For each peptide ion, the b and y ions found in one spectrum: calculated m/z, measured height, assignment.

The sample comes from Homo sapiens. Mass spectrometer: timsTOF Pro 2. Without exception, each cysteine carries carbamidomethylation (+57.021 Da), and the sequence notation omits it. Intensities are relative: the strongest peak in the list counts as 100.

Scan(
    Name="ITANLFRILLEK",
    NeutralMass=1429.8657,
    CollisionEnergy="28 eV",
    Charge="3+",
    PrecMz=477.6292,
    Mz=[276.155, 502.324, 521.824, 573.356, 608.874, 659.398, 771.509, 816.473, 918.577, 929.557, 1031.661, 1042.641, 1145.704],
    I=[44.04, 33.47, 59.91, 63.43, 73.14, 100.00, 31.71, 28.64, 32.15, 35.69, 47.58, 66.06, 14.98],
    label=["y2+", "y4+", "b9++", "y9++", "y10++", "y11++", "y6+", "b7+", "y7+", "b8+", "y8+", "b9+", "y9+"]
)

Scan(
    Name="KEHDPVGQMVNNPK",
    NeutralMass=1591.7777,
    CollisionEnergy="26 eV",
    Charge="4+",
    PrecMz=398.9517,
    Mz=[244.166, 255.619, 304.145, 353.680, 358.208, 382.190, 395.204, 446.220, 472.251, 510.231, 571.320, 607.283, 702.360, 706.352, 763.373, 891.432],
    I=[79.74, 50.88, 42.68, 51.27, 69.82, 100.00, 30.62, 43.97, 43.53, 35.35, 62.50, 4.31, 35.77, 39.65, 79.30, 21.56],
    label=["y2+", "b4++", "b5++", "b6++", "y3+", "b7++", "b3+", "b8++", "y4+", "b4+", "y5+", "b5+", "y6+", "b6+", "b7+", "b8+"]
)

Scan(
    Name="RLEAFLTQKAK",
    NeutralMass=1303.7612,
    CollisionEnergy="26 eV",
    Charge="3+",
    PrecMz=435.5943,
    Mz=[346.245, 399.235, 470.272, 474.303, 575.351, 579.835, 617.341, 688.435, 730.425, 959.531, 1087.626],
    I=[65.09, 46.48, 83.35, 46.48, 100.00, 25.95, 38.13, 31.74, 24.04, 28.86, 12.18],
    label=["y3+", "b3+", "b4+", "y4+", "y5+", "b10++", "b5+", "y6+", "b6+", "b8+", "b9+"]
)

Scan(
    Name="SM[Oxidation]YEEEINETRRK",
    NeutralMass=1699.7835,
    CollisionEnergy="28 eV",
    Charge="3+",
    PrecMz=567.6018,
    Mz=[235.075, 280.685, 398.138, 458.770, 527.181, 560.363, 587.812, 652.334, 689.405, 733.865],
    I=[64.75, 79.54, 40.94, 64.31, 40.94, 35.23, 67.14, 95.70, 48.10, 100.00],
    label=["b2+", "y4++", "b3+", "y7++", "b4+", "y4+", "y9++", "y10++", "y5+", "y11++"]
)

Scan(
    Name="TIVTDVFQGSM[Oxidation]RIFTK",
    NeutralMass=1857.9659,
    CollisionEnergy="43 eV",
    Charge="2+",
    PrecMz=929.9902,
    Mz=[395.229, 530.282, 776.419, 898.482, 904.477, 1048.531, 1083.562, 1230.630, 1329.698, 1444.725, 1611.820, 1644.841],
    I=[52.00, 36.01, 75.98, 62.65, 37.33, 33.33, 7.33, 100.00, 60.01, 52.69, 6.00, 16.66],
    label=["y3+", "b5+", "b7+", "y7+", "b8+", "b10+", "y9+", "y10+", "y11+", "y12+", "b14+", "y14+"]
)

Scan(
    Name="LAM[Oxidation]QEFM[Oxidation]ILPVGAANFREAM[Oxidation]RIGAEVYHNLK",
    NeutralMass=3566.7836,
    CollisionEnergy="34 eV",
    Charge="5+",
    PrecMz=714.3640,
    Mz=[332.164, 337.685, 374.240, 460.222, 511.299, 589.265, 674.362, 736.333, 773.430, 883.369, 902.473, 973.510, 975.504, 996.453, 1068.044, 1109.537, 1132.074, 1143.616, 1206.590],
    I=[59.28, 64.65, 64.06, 100.00, 98.19, 67.68, 47.31, 17.37, 35.33, 65.28, 17.37, 7.18, 92.24, 13.77, 50.29, 55.71, 53.91, 16.77, 7.78],
    label=["b3+", "y5++", "y3+", "b4+", "y4+", "b5+", "y5+", "b6+", "y6+", "b7+", "y7+", "y8+", "y16++", "b8+", "y18++", "b9+", "y20++", "y10+", "b10+"]
)

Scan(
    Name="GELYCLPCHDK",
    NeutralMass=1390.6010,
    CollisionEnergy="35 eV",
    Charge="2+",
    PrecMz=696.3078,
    Mz=[300.155, 399.199, 463.219, 559.229, 623.249, 656.282, 736.333, 769.366, 929.397, 1092.460, 1205.544],
    I=[100.00, 57.13, 69.04, 85.69, 18.25, 39.67, 86.52, 85.69, 98.39, 88.87, 34.91],
    label=["b3+", "y3+", "b4+", "y4+", "b5+", "y5+", "b6+", "y6+", "y7+", "y8+", "y9+"]
)

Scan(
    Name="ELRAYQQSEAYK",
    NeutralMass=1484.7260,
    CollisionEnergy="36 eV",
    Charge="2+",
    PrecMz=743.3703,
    Mz=[310.176, 633.336, 725.346, 853.405, 889.453, 976.485, 1087.505, 1105.527, 1176.564, 1339.628],
    I=[93.95, 64.65, 61.62, 59.62, 100.00, 85.84, 74.76, 57.57, 57.57, 74.76],
    label=["y2+", "b5+", "y6+", "y7+", "b7+", "b8+", "y9+", "b9+", "b10+", "b11+"]
)

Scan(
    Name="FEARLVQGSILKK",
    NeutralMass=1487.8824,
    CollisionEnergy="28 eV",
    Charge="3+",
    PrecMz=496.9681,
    Mz=[251.192, 275.208, 277.118, 309.174, 323.218, 348.155, 388.292, 436.782, 451.248, 501.376, 504.257, 571.374, 588.408, 606.893, 617.341, 645.429, 671.414, 671.896, 716.409, 773.488, 844.468, 872.556, 901.489, 988.521, 1101.605],
    I=[25.93, 19.37, 16.72, 17.65, 12.96, 15.16, 13.60, 16.41, 17.97, 18.29, 22.50, 21.41, 9.84, 100.00, 15.78, 31.25, 62.65, 19.53, 14.06, 15.00, 14.84, 11.41, 15.31, 16.72, 13.12],
    label=["y4++", "y2+", "b2+", "b5++", "y6++", "b3+", "y3+", "y8++", "b8++", "y4+", "b4+", "y10++", "y5+", "y11++", "b5+", "y6+", "y12++", "b12++", "b6+", "y7+", "b7+", "y8+", "b8+", "b9+", "b10+"]
)